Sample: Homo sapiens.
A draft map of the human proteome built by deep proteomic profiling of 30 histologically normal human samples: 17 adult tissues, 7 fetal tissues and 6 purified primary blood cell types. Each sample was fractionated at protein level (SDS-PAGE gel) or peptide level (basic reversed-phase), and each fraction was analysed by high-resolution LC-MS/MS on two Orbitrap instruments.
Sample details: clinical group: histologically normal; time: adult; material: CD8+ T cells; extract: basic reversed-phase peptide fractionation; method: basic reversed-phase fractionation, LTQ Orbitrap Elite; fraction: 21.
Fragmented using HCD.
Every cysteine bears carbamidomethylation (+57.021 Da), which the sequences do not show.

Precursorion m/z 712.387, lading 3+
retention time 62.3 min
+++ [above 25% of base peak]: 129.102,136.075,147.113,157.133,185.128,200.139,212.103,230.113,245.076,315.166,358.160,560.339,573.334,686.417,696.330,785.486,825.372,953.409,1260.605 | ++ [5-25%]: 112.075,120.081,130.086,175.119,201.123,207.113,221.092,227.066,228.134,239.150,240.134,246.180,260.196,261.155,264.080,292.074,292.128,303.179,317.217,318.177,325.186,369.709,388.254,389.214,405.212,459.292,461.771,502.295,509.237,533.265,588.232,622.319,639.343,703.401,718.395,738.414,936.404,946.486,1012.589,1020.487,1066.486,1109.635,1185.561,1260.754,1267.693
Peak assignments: y_1+ at 147.11, y_2+ at 246.18, y_3+ at 317.22, y_4+ at 388.25, y_5+ at 459.29, y_6+ at 560.34, b_2+ at 185.13, b_4+ at 405.21, y_1-H2O+ at 129.10, y_1-NH3+ at 130.09, y_12-NH3++ at 622.32, a_2+ at 157.13, internal AYG at 292.13, internal TAAA at 315.17, internal PTMEE at 588.23, immonium Y at 136.08
First choice: IAYGLTQKPTMEEITAAAVK
Probability: 90%
Calculated mass: 2134.1344 Da | Matched intensity: 32% | Cleavages seen: 8 of 19 | Source protein: Antigen peptide transporter 1 (TAP1, Q03518) | Residues: 599-618 | Species: Homo sapiens